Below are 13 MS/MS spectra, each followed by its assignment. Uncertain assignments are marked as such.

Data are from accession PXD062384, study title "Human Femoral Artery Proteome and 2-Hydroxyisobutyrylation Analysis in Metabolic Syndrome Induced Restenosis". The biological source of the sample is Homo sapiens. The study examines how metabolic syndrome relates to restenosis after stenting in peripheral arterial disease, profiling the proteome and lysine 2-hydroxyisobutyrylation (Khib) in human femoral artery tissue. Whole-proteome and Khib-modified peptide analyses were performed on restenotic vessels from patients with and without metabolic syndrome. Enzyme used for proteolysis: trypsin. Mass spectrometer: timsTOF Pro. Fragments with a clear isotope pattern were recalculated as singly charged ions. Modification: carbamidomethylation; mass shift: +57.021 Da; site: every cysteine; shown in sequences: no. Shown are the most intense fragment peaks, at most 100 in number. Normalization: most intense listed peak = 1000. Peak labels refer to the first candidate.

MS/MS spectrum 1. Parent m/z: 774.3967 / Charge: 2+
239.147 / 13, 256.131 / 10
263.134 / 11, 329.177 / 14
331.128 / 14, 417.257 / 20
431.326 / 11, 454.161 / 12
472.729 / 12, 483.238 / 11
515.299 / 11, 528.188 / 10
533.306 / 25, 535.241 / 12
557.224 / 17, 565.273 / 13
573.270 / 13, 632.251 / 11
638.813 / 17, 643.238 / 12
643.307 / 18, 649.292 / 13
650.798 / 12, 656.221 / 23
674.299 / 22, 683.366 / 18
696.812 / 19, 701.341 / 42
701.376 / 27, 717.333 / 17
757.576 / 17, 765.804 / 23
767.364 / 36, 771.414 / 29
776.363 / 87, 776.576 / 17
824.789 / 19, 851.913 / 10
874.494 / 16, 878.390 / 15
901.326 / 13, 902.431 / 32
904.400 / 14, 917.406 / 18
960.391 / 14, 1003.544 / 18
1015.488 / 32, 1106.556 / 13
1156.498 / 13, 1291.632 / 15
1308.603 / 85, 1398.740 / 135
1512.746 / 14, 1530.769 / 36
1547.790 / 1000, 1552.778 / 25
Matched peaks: {"533.31": "y5", "874.49": "y8 +ELV", "1003.54": "y9 +E", "1291.63": "y11 +QC", "674.30": "b5", "1015.49": "b8 +ELV", "515.30": "y5-H2O", "701.34": "y12-H2O++", "1547.79": "precursor"}
Sequence: KQQCEELVTGTVR 90%

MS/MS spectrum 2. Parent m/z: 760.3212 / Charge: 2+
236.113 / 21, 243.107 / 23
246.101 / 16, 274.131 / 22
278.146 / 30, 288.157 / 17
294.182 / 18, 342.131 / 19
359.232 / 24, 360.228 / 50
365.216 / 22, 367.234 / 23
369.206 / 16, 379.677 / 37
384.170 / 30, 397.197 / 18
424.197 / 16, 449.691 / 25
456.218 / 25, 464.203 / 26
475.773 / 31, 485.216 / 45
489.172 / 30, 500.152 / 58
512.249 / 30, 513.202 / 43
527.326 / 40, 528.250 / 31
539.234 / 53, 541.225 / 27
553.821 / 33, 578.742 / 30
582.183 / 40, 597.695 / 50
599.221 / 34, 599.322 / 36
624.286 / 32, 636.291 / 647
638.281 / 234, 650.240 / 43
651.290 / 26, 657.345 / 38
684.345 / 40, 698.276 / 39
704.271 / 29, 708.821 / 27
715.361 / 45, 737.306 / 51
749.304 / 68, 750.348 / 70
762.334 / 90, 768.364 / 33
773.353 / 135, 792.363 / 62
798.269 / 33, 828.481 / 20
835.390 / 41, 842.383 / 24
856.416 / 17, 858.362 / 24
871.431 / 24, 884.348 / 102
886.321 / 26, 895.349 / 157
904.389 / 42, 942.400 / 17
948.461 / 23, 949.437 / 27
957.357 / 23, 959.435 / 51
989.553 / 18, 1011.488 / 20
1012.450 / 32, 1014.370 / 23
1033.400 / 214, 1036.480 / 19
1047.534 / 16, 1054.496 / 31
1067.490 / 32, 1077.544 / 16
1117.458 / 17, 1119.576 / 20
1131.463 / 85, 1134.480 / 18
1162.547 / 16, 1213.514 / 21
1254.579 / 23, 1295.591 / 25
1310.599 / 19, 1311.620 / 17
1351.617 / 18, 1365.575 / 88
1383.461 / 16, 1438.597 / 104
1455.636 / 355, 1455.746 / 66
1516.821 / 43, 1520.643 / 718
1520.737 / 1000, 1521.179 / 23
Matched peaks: {"539.23": "y4", "636.29": "y5 +P", "773.35": "y6 +H", "959.44": "y7 +W", "651.29": "y10++ +NNN", "884.35": "b7", "942.40": "y7-NH3"}
Sequence: AM(+15.99)NNNWHPGCFR 90%

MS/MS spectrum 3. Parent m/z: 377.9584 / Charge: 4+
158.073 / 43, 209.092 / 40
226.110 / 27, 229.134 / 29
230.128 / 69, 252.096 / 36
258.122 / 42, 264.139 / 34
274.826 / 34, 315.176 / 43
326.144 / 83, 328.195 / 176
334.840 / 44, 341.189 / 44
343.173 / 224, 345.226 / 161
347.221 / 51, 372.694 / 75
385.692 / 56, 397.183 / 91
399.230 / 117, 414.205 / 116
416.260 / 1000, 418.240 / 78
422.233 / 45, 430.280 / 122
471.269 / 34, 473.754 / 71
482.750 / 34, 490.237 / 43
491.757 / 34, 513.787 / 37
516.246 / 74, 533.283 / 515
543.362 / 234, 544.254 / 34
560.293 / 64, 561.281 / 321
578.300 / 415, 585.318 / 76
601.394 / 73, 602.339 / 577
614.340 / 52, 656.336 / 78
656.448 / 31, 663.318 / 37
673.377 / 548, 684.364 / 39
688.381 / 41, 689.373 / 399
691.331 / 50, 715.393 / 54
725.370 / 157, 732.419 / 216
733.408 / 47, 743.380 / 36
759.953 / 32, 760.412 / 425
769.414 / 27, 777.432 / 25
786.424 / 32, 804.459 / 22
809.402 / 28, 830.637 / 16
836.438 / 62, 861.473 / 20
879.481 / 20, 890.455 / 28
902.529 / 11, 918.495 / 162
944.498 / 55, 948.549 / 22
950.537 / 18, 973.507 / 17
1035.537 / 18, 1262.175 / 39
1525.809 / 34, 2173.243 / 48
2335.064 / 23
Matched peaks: {"345.23": "y3 +VAR", "416.26": "y4 +A", "602.34": "y5 +W", "673.38": "y6 +A", "948.55": "y8 +FK", "341.19": "y12++++", "490.24": "b4", "561.28": "b5 +A", "836.44": "b7 +FK", "229.13": "y2-NH3", "328.20": "y3-NH3", "399.23": "y4-NH3", "585.32": "y5-NH3", "544.25": "b5-NH3", "691.33": "b6-NH3", "890.46": "b8-NH3", "533.28": "a5", "343.17": "GER internal"}
Sequence: FGERAFKAWAVAR 99%

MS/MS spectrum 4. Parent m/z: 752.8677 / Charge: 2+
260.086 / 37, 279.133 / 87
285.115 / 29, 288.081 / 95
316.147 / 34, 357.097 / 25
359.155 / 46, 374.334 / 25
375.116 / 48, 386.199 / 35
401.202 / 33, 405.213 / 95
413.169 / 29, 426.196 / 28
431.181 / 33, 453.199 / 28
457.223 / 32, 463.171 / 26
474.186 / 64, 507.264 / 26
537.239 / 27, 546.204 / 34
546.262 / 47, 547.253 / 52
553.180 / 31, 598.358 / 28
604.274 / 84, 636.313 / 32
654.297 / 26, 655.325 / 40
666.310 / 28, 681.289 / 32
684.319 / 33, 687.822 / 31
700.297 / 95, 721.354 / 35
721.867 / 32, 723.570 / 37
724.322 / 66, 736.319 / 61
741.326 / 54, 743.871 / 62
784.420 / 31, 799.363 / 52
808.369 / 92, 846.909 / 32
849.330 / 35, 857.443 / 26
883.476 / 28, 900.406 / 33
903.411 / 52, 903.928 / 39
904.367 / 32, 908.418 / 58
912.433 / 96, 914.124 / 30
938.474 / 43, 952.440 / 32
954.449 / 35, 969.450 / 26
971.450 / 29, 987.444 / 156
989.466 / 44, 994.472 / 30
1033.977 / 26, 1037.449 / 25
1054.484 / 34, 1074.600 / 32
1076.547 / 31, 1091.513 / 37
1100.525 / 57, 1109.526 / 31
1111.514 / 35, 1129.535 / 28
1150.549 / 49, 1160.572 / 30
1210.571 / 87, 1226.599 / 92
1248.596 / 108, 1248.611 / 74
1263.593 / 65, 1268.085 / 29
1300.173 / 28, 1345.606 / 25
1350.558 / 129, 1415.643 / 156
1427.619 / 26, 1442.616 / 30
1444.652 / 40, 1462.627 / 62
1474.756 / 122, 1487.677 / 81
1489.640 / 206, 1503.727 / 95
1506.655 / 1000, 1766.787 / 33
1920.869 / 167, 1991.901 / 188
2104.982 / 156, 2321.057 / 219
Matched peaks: {"537.24": "y4", "700.30": "y5 +Y", "799.36": "y6 +V", "987.44": "y8 +TS", "1100.53": "y9 +L", "1263.59": "y10 +Y", "405.21": "b3 +LQY", "687.82": "y11-NH3++", "1111.51": "b9-NH3", "743.87": "precursor-H2O++"}
Sequence: LQYLTSVYCTEK 90%

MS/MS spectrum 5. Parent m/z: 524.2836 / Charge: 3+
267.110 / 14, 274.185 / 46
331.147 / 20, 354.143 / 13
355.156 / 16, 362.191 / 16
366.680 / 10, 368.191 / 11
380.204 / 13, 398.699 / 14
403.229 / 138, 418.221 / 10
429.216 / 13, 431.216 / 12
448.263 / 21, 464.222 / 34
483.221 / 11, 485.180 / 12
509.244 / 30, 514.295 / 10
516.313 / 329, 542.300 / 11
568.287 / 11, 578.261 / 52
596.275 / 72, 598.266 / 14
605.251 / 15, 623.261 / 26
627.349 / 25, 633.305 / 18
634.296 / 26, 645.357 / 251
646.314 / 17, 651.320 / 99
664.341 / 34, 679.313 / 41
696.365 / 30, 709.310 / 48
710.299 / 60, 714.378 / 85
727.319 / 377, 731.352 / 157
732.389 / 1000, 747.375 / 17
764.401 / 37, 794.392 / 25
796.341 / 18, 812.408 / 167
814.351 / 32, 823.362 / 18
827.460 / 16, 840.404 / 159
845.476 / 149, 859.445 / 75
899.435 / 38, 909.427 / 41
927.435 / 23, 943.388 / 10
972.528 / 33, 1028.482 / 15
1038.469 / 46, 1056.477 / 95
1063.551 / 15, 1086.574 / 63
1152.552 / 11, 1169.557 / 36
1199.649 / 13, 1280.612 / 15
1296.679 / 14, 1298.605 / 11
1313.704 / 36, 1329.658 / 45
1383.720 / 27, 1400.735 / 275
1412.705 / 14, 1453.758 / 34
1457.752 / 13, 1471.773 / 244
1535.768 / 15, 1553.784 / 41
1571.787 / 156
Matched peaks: {"267.11": "b2 +HE", "354.14": "b3 +S", "485.18": "b4 +M", "598.27": "b5 +I", "814.35": "b7 +SE", "927.44": "b8 +L", "464.22": "b8++", "1056.48": "b9 +E", "578.26": "b10++ +V", "796.34": "b7-H2O", "909.43": "b8-H2O", "1038.47": "b9-H2O", "899.44": "a8", "1028.48": "a9"}
Sequence: HESMISELEVRLK 90%

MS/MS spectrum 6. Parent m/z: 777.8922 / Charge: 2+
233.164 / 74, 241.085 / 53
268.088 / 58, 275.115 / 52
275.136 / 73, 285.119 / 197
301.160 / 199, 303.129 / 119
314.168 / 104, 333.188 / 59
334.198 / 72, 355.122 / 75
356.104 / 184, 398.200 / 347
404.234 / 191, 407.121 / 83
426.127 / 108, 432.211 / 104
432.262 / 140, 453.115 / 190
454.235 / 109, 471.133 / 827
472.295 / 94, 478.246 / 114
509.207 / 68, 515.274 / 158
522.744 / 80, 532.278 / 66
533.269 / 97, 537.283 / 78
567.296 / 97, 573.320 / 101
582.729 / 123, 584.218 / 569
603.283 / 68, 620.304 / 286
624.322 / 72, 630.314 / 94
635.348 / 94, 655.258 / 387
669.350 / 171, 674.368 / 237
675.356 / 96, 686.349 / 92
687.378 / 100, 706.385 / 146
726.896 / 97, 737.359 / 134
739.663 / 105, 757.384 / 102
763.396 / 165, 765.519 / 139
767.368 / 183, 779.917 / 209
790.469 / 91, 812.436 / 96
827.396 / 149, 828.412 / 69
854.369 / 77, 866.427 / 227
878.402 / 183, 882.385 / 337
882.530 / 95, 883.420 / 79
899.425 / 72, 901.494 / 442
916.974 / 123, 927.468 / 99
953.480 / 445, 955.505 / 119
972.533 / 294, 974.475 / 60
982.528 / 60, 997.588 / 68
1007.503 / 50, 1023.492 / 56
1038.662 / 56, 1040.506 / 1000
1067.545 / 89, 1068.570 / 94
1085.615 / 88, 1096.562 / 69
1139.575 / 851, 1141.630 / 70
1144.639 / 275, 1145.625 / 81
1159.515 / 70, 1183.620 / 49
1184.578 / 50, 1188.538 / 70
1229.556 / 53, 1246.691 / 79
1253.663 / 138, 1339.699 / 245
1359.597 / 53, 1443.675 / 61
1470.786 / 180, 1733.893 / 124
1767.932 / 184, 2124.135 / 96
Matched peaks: {"333.19": "y2 +WK", "404.23": "y3 +A", "533.27": "y4 +E", "620.30": "y5 +S", "767.37": "y6 +F", "866.43": "y7 +V", "953.48": "y8 +S", "1040.51": "y9 +S", "1139.58": "y10 +V", "1339.70": "y12 +SI", "303.13": "b3 +SQS", "515.27": "b5 +IV", "603.28": "y5-NH3", "1023.49": "y9-NH3", "285.12": "b3-H2O", "398.20": "b4-H2O", "275.14": "a3"}
Sequence: SQSIVSSVFSEAWK 99%

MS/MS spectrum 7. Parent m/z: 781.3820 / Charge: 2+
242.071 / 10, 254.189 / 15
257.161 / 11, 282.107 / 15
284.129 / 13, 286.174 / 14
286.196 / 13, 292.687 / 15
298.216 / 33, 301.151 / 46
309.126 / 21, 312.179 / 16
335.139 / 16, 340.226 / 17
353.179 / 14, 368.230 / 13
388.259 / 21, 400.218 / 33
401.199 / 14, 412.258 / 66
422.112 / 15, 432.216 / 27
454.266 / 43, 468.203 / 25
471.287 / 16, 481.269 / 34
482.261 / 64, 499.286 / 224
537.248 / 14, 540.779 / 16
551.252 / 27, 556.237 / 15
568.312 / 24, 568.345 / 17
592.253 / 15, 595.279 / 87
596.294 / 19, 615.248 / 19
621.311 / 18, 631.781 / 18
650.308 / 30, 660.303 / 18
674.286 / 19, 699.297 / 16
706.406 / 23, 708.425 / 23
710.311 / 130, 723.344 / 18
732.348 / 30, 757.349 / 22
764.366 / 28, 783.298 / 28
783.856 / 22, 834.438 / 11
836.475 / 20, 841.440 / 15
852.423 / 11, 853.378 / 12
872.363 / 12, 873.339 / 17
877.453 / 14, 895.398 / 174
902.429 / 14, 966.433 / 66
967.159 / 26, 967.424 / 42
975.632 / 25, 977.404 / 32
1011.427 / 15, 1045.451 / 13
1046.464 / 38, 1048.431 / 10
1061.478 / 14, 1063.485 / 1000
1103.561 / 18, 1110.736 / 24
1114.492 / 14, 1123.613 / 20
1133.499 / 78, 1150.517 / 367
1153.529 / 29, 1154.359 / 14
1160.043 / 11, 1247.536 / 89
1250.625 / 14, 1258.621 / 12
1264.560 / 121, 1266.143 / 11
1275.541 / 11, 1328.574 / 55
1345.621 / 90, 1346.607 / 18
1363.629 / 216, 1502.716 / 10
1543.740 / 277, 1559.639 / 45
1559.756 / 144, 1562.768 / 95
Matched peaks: {"432.22": "y3 +QER", "595.28": "y4 +Y", "710.31": "y5 +D", "895.40": "y7 +NA", "966.43": "y8 +A", "1063.49": "y9 +P", "1150.52": "y10 +S", "1264.56": "y11 +N", "1363.63": "y12 +V", "298.22": "b3 +VVV", "412.26": "b4 +N", "499.29": "b5 +S", "1258.62": "b12", "1045.45": "y9-H2O", "1046.46": "y9-NH3", "1133.50": "y10-NH3", "1247.54": "y11-NH3", "1345.62": "y12-H2O", "1346.61": "y12-NH3", "723.34": "y13-NH3++", "481.27": "b5-H2O", "482.26": "b5-NH3", "834.44": "b9-H2O", "301.15": "VNS internal", "400.22": "VVNS internal"}
Sequence: VVVNSPANADYQER 99%

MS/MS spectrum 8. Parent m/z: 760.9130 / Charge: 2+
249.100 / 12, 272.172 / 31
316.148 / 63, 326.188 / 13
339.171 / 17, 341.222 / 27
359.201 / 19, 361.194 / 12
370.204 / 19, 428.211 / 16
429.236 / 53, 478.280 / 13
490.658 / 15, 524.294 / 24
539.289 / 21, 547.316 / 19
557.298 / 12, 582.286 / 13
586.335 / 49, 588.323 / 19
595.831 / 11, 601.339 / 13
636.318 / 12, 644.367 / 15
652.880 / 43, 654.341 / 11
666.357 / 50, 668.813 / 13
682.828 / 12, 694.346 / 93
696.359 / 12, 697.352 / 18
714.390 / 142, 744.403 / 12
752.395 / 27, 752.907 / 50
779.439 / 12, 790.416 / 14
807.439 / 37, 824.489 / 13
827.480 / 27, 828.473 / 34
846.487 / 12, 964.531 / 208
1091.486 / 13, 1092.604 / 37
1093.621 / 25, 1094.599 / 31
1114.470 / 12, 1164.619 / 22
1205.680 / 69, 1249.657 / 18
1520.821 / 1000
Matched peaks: {"272.17": "y2 +PR", "359.20": "y3 +S", "586.34": "y5 +NL", "714.39": "y6 +Q", "827.48": "y7 +I", "964.53": "y8 +H", "1092.60": "y9 +Q", "1205.68": "y10 +L", "652.88": "y11++ +V", "316.15": "b3 +SEV", "429.24": "b4 +L", "557.30": "b5 +Q", "694.35": "b6 +H", "807.44": "b7 +I", "1249.66": "b11", "697.35": "y6-NH3", "644.37": "y11-NH3++", "539.29": "b5-H2O", "339.17": "b6-NH3++", "790.42": "b7-NH3", "666.36": "a6", "779.44": "a7", "752.40": "precursor-NH3++", "1520.82": "precursor", "341.22": "VLQ internal", "478.28": "VLQH internal"}
Sequence: SEVLQHIQNLSPR 99%

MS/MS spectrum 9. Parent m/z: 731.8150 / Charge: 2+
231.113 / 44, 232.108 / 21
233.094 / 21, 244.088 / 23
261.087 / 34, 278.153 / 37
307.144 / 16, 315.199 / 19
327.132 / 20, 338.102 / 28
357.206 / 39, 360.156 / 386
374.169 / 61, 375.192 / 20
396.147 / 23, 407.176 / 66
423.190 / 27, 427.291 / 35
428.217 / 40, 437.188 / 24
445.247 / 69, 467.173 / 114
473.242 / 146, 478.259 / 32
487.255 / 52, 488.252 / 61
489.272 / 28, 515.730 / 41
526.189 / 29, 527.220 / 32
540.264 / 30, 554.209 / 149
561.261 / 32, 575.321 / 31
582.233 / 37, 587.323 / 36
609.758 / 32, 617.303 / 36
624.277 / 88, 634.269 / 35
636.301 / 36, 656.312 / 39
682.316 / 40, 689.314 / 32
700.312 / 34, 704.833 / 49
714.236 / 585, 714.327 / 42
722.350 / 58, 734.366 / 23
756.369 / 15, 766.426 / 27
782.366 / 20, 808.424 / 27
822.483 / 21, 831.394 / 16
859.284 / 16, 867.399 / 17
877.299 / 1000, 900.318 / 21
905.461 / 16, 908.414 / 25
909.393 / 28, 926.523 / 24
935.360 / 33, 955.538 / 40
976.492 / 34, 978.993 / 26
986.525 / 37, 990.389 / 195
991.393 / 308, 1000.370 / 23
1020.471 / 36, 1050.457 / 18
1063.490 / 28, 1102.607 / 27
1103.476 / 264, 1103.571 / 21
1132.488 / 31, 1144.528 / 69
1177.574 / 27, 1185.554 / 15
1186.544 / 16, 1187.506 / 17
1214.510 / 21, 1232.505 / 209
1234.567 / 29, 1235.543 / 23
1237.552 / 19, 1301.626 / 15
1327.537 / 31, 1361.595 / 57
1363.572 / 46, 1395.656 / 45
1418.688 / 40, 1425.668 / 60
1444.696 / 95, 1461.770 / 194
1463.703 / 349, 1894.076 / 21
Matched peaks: {"307.14": "y2 +CK", "467.17": "y3 +C", "554.21": "y4 +S", "714.24": "y5 +C", "877.30": "y6 +Y", "990.39": "y7 +L", "1103.48": "y8 +L", "1232.51": "y9 +E", "1363.57": "y10 +M", "231.11": "b2 +VM", "360.16": "b3 +E", "473.24": "b4 +L", "859.28": "y6-H2O", "1214.51": "y9-H2O", "445.25": "a4", "437.19": "LYC internal", "487.26": "MELL internal"}
Sequence: VMELLYCSCCK 99%

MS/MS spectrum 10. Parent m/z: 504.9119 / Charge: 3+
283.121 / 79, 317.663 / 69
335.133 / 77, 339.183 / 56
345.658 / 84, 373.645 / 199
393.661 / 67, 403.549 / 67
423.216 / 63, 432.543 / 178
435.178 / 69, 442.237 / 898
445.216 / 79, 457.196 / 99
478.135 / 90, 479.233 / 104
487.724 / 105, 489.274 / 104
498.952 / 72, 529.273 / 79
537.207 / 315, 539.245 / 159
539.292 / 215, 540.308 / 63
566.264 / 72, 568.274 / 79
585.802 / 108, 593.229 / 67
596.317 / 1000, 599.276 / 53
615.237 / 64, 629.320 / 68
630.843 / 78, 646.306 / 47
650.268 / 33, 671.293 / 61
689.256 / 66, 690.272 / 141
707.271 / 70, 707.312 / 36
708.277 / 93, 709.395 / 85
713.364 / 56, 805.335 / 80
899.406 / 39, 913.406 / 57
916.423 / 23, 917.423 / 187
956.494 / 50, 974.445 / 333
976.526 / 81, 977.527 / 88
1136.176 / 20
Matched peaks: {"423.22": "y7++", "713.36": "y13++", "539.29": "b6"}
Sequence: SGLPPSEEQPTSQR 60%

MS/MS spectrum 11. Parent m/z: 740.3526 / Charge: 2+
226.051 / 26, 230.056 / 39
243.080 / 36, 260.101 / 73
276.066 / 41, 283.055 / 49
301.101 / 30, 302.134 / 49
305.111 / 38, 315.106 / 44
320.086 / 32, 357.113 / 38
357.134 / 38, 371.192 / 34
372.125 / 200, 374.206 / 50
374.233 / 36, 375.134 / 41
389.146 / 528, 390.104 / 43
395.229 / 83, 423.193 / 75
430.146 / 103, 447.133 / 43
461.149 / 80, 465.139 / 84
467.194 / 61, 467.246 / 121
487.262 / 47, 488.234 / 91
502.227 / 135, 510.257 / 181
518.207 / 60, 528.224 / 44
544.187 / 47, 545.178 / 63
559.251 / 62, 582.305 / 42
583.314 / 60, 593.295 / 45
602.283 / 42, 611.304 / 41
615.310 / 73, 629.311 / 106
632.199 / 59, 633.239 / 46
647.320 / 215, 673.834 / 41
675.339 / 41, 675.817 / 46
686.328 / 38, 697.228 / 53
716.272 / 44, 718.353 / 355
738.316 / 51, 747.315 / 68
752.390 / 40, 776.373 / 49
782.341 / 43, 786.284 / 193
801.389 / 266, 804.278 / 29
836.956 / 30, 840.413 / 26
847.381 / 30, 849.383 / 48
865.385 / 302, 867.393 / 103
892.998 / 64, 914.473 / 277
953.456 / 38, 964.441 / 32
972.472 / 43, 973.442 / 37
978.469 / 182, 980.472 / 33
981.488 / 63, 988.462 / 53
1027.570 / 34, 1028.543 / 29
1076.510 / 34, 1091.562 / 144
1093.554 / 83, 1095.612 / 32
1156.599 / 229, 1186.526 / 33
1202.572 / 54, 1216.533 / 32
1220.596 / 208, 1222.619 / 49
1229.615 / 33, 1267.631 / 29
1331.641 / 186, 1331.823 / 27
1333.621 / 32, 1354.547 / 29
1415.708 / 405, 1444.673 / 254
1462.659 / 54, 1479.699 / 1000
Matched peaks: {"395.23": "y3 +FTK", "510.26": "y4 +D", "647.32": "y5 +H", "718.35": "y6 +A", "865.39": "y7 +M(+15.99)", "978.47": "y8 +L", "1091.56": "y9 +L", "1220.60": "y10 +E", "389.15": "b3 +MQE", "502.23": "b4 +L", "615.31": "b5 +L", "629.31": "y5-H2O", "801.39": "y7-CH4SO", "847.38": "y7-H2O", "914.47": "y8-CH4SO", "1156.60": "y10-CH4SO", "1202.57": "y10-H2O", "602.28": "y10-NH3++", "1331.64": "y11-NH3", "243.08": "b2-NH3", "372.13": "b3-NH3", "1479.70": "precursor", "371.19": "QEL internal"}
Sequence: MQELLM(+15.99)AHDFTK 99%

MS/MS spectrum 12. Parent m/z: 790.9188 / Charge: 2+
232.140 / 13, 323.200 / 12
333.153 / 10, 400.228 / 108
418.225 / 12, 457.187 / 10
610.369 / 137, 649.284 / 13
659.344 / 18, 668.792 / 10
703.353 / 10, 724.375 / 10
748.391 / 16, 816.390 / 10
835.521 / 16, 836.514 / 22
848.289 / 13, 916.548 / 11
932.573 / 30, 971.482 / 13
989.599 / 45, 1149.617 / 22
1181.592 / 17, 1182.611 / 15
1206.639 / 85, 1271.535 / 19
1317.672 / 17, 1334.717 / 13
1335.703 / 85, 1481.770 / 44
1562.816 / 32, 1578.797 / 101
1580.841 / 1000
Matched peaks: {"232.14": "y2 +GR", "400.23": "y4 +PA", "610.37": "y6 +PL", "835.52": "y8 +PK", "932.57": "y9 +P", "989.60": "y10 +G", "1149.62": "y11 +C", "1206.64": "y12 +G", "1334.72": "y13 +Q", "1481.77": "y14 +F", "649.28": "b6", "971.48": "b9 +PPK", "1181.59": "b11 +PL", "1317.67": "y13-NH3", "659.34": "y13-NH3++", "1580.84": "precursor"}
Sequence: VFQGCGPPKPLPAGR 99%

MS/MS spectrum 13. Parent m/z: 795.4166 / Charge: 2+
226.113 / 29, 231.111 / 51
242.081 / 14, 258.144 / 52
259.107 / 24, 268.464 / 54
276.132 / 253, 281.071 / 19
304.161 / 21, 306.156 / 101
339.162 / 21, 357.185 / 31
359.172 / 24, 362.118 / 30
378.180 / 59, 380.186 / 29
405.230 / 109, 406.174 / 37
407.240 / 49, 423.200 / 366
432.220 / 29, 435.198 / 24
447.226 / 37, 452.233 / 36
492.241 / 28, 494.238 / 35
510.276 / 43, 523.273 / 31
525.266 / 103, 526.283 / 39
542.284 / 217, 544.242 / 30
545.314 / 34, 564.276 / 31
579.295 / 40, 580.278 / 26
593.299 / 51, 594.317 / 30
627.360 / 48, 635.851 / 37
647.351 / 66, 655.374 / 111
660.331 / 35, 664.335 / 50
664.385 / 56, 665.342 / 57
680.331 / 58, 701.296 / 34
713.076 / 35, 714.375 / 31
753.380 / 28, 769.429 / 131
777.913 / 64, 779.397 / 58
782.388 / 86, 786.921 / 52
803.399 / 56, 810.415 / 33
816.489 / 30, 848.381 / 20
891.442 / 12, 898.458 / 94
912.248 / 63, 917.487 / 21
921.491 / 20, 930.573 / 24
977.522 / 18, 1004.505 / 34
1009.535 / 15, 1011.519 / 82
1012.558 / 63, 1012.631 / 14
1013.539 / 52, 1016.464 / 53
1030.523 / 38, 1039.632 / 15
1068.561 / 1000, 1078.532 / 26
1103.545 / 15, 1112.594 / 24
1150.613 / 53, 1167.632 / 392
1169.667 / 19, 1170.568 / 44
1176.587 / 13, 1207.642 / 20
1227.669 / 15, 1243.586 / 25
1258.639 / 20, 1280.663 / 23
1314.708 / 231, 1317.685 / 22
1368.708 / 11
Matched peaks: {"306.16": "y2 +MR", "405.23": "y3 +V", "542.28": "y4 +H", "655.37": "y5 +I", "769.43": "y6 +N", "898.46": "y7 +E", "1068.56": "y9 +GI", "1167.63": "y10 +V", "1314.71": "y11 +F", "276.13": "b2 +FQ", "423.20": "b3 +F", "579.30": "b5 +VG", "593.30": "b10++", "525.27": "y4-NH3", "1150.61": "y10-NH3", "259.11": "b2-NH3", "406.17": "b3-NH3", "803.40": "b7-H2O", "1030.52": "b9-H2O", "494.24": "ENIH internal"}
Sequence: FQFVGIENIHVMR 99%